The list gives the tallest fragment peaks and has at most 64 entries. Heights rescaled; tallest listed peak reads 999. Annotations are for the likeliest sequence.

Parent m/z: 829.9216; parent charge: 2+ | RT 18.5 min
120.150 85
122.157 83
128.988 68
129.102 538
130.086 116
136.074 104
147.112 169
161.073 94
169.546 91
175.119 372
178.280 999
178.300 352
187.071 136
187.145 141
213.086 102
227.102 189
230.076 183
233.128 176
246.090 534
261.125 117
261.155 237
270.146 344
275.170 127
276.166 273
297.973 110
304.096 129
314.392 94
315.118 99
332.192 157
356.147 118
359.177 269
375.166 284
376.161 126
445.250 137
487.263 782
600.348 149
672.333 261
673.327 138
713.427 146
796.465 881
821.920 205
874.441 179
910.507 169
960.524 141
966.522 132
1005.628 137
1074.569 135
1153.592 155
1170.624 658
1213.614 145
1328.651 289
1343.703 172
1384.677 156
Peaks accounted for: 147.112 -> y1, 261.155 -> y2, 332.192 -> y3, 672.333 -> y6, 246.090 -> b2, 359.177 -> b3, 874.441 -> b7, 129.102 -> y1-H2O, 130.086 -> y1-NH3
Rank 1: MNLMLDRIPQDANK
Match probability: 99%
PTMs: none
Cleavages seen: 7 of 13
Source protein: Synaptonemal complex protein 2 (Sycp2, Q9CUU3)
Residues: 176-189
Order not fixed by the main ion series: M1-N2, M4-R7, P9-D11

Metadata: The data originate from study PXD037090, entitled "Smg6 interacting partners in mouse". Derived from Mus musculus. Sample details: material: chromatoid body from testis; genotype: control (Smg6 floxed, Ngn3-Cre negative); extract: DDX4 immunoprecipitation (chromatoid body isolation). Protein cleavage by trypsin. The fragmentation method was HCD, and the measurements were made on LTQ Orbitrap Elite.